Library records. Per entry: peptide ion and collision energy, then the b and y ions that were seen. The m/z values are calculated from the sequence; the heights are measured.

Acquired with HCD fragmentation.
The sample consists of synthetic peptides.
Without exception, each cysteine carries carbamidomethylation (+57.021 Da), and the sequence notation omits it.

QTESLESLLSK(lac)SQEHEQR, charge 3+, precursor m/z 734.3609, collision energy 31
757.384 -> I=100.0 [y12^2]
175.119 -> I=91.7 [y1]
821.905 -> I=50.1 [y13^2]
921.963 -> I=43.7 [y15^2]
1200.560 -> I=37.3 [y9]
230.114 -> I=34.6 [b2]
457.210 -> I=32.8 [y7^2]
913.412 -> I=29.4 [y7]
826.380 -> I=25.8 [y6]
569.279 -> I=25.7 [y4]
446.188 -> I=23.3 [b4]
986.485 -> I=23.0 [y16^2]
557.268 -> I=21.8 [y8^2]
600.784 -> I=21.0 [y9^2]
698.322 -> I=19.0 [y5]
878.447 -> I=17.3 [y14^2]
303.178 -> I=15.7 [y2]
1113.528 -> I=12.7 [y8]
949.953 -> I=7.7 [b16^2]
644.835 -> I=7.4 [b11^2]
432.220 -> I=6.5 [y3]
1513.760 -> I=6.2 [y12]
713.868 -> I=5.1 [y11^2]
359.156 -> I=4.8 [b3]
285.143 -> I=4.6 [y4^2]
885.431 -> I=4.4 [b15^2]
752.380 -> I=3.1 [b13^2]
1001.515 -> I=2.2 [b9]
1088.547 -> I=2.1 [b10]
1375.695 -> I=1.8 [b12]

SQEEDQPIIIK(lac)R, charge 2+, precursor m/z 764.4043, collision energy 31
175.119 -> I=100.0 [y1]
811.540 -> I=14.4 [y6]
216.098 -> I=10.0 [b2]
488.319 -> I=4.2 [y3]
1054.625 -> I=3.7 [y8]
939.599 -> I=3.4 [y7]
345.140 -> I=2.9 [b3]
601.403 -> I=2.8 [y4]
375.235 -> I=2.7 [y2]
1183.668 -> I=2.7 [y9]
589.210 -> I=1.8 [b5]
1312.711 -> I=1.5 [y10]
714.487 -> I=0.8 [y5]
1153.573 -> I=0.5 [b10]
677.348 -> I=0.4 [b11^2]
927.405 -> I=0.4 [b8]

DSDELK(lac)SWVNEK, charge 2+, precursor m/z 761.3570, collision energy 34
762.378 -> I=100.0 [y6]
962.494 -> I=73.3 [y7]
390.198 -> I=64.8 [y3]
489.267 -> I=37.0 [y4]
675.346 -> I=32.9 [y5]
447.136 -> I=29.5 [b4]
318.093 -> I=27.6 [b3]
147.113 -> I=23.3 [y1]
1075.578 -> I=22.5 [y8]
203.066 -> I=15.7 [b2]
276.155 -> I=14.6 [y2]
1204.621 -> I=10.0 [y9]
560.220 -> I=9.2 [b5]
1319.648 -> I=5.5 [y10]
538.293 -> I=4.0 [y8^2]

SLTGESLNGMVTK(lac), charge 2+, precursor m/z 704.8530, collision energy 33
359.193 -> I=100.0 [b4]
201.123 -> I=55.0 [b2]
1190.572 -> I=44.4 [b12]
1208.583 -> I=33.0 [y11]
575.267 -> I=30.6 [b6]
302.171 -> I=21.9 [b3]
1050.514 -> I=18.7 [y9]
721.355 -> I=16.9 [y6]
488.235 -> I=16.9 [b5]
688.351 -> I=14.7 [b7]
219.134 -> I=10.6 [y1]
834.439 -> I=7.0 [y7]

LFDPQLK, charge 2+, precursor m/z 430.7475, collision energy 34
485.308 -> I=100.0 [y4]
260.197 -> I=15.6 [y2]
747.404 -> I=15.5 [y6]
600.335 -> I=15.0 [y5]
147.113 -> I=9.3 [y1]
388.255 -> I=5.9 [y3]
261.160 -> I=4.8 [b2]
601.298 -> I=3.4 [b5]
376.187 -> I=1.8 [b3]

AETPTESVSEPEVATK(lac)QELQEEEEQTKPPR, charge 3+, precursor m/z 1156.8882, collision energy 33
369.224 -> I=100.0 [y3]
1219.606 -> I=30.2 [y20^2]
201.087 -> I=18.8 [b2]
175.119 -> I=18.0 [y1]
1327.643 -> I=15.4 [y22^2]
1113.553 -> I=14.7 [y9]
1242.596 -> I=14.4 [y10]
1370.655 -> I=14.3 [y11]
855.468 -> I=12.3 [y7]
1612.781 -> I=12.0 [y13]
1740.840 -> I=11.2 [y14]
1483.739 -> I=9.4 [y12]
497.319 -> I=9.1 [y4]
993.463 -> I=8.4 [b18^2]
1021.505 -> I=7.1 [y16^2]
1420.693 -> I=6.9 [y24^2]
984.511 -> I=6.8 [y8]
302.135 -> I=6.3 [b3]
1940.956 -> I=6.2 [y15]
726.426 -> I=6.1 [y6]
272.172 -> I=5.1 [y2]

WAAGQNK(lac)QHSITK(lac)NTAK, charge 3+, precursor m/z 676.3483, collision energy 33
885.461 -> I=100.0 [y15^2]
147.113 -> I=66.9 [y1]
218.150 -> I=60.3 [y2]
849.942 -> I=51.4 [y14^2]
920.979 -> I=51.3 [y16^2]
258.124 -> I=51.2 [b2]
934.520 -> I=45.1 [y8]
1071.579 -> I=44.1 [y9]
757.402 -> I=25.1 [y12^2]
734.404 -> I=21.9 [y6]
1199.638 -> I=20.6 [y10]
319.198 -> I=16.8 [y3]
847.488 -> I=15.9 [y7]
633.357 -> I=12.1 [y5]
329.161 -> I=11.1 [b3]

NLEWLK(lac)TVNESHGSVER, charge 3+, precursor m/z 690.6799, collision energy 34
228.134 -> I=100.0 [b2]
1214.576 -> I=90.1 [y11]
1014.460 -> I=86.7 [y9]
707.850 -> I=67.5 [y12^2]
357.177 -> I=58.0 [b3]
175.119 -> I=57.4 [y1]
771.374 -> I=52.2 [y7]
547.283 -> I=51.0 [y5]
1113.528 -> I=47.2 [y10]
607.792 -> I=38.4 [y11^2]
764.392 -> I=36.5 [y13^2]
1414.692 -> I=35.6 [y12]
900.417 -> I=33.9 [y8]
684.342 -> I=32.3 [y6]
507.734 -> I=25.6 [y9^2]
557.268 -> I=19.8 [y10^2]
857.431 -> I=13.1 [y14^2]
834.405 -> I=10.4 [b14^2]
656.340 -> I=9.9 [b5]
543.256 -> I=9.1 [b4]
490.262 -> I=9.1 [y4]
304.162 -> I=9.1 [y2]
921.953 -> I=8.7 [y15^2]
386.191 -> I=8.5 [y7^2]
342.675 -> I=7.5 [y6^2]
1527.776 -> I=7.1 [y13]
403.230 -> I=4.3 [y3]
1170.615 -> I=4.2 [b9]
762.378 -> I=3.8 [b12^2]

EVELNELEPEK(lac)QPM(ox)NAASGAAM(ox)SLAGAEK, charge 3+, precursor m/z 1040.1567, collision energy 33
1179.567 -> I=100.0 [y13]
147.113 -> I=100.0 [y1]
404.214 -> I=95.1 [y4]
475.251 -> I=88.7 [y5]
1108.530 -> I=82.0 [y12]
358.161 -> I=76.1 [b3]
804.871 -> I=56.8 [y17^2]
1364.647 -> I=56.2 [y15]
229.118 -> I=44.8 [b2]

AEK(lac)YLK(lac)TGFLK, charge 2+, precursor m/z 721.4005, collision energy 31
878.535 -> I=100.0 [y7]
401.203 -> I=96.2 [b3]
1041.598 -> I=68.8 [y8]
147.113 -> I=50.5 [y1]
765.451 -> I=44.2 [y6]
201.087 -> I=28.8 [b2]
564.266 -> I=27.9 [b4]
464.287 -> I=26.4 [y4]
565.334 -> I=21.6 [y5]
621.361 -> I=18.6 [y9^2]
260.197 -> I=17.6 [y2]
1241.714 -> I=13.2 [y9]
383.229 -> I=12.3 [y6^2]
591.806 -> I=9.6 [b9^2]
407.265 -> I=9.4 [y3]
677.350 -> I=7.9 [b5]
978.514 -> I=6.4 [b7]
518.271 -> I=3.4 [b8^2]
439.771 -> I=2.3 [y7^2]

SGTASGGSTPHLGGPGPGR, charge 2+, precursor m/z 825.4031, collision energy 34
944.506 -> I=100.0 [y10]
597.310 -> I=57.7 [y7]
1246.629 -> I=35.5 [y14]
1333.661 -> I=30.9 [y15]
710.394 -> I=24.6 [y8]
483.267 -> I=16.6 [y5]
246.108 -> I=16.1 [b3]
1045.554 -> I=15.7 [y11]
1189.607 -> I=15.1 [y13]
472.757 -> I=14.6 [y10^2]
1132.586 -> I=12.5 [y12]
540.289 -> I=11.6 [y6]
667.334 -> I=11.5 [y15^2]
940.412 -> I=11.0 [b11]
847.453 -> I=10.0 [y9]
175.119 -> I=9.8 [y1]
1053.496 -> I=9.6 [b12]
702.853 -> I=8.3 [y16^2]
623.818 -> I=6.8 [y14^2]
753.376 -> I=6.5 [y17^2]
1404.698 -> I=6.1 [y16]
424.230 -> I=5.6 [y9^2]
329.193 -> I=5.4 [y3]
317.146 -> I=4.0 [b4]
461.199 -> I=3.2 [b6]
1167.539 -> I=3.0 [b14]
145.061 -> I=2.7 [b2]
595.307 -> I=2.5 [y13^2]
404.178 -> I=2.5 [b5]
706.300 -> I=2.5 [b9]

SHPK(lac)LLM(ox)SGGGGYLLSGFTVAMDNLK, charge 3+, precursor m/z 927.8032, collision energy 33
1182.582 -> I=100.0 [y11]
1210.589 -> I=90.1 [b12]
691.344 -> I=76.5 [y6]
1095.550 -> I=72.4 [y10]
1373.652 -> I=63.0 [b13]
891.460 -> I=46.0 [y8]
620.307 -> I=44.7 [y5]
1096.546 -> I=43.1 [b10]
225.098 -> I=43.0 [b2]
1295.666 -> I=42.9 [y12]
790.413 -> I=38.0 [y7]
605.798 -> I=38.0 [b12^2]
895.471 -> I=35.4 [b7]
147.113 -> I=35.2 [y1]
635.351 -> I=33.8 [b5]
748.435 -> I=31.8 [b6]
374.240 -> I=30.4 [y3]
687.330 -> I=30.0 [b13^2]
1038.529 -> I=29.0 [y9]
489.267 -> I=28.0 [y4]
577.287 -> I=23.1 [b11^2]
1486.736 -> I=18.3 [b14]
1039.524 -> I=18.3 [b9]
522.267 -> I=18.1 [b4]
548.776 -> I=16.3 [b10^2]
743.872 -> I=14.1 [b14^2]
982.503 -> I=12.1 [b8]
1408.750 -> I=11.7 [y13]
448.239 -> I=11.4 [b7^2]
260.197 -> I=11.0 [y2]
1153.567 -> I=9.3 [b11]
446.234 -> I=7.8 [y8^2]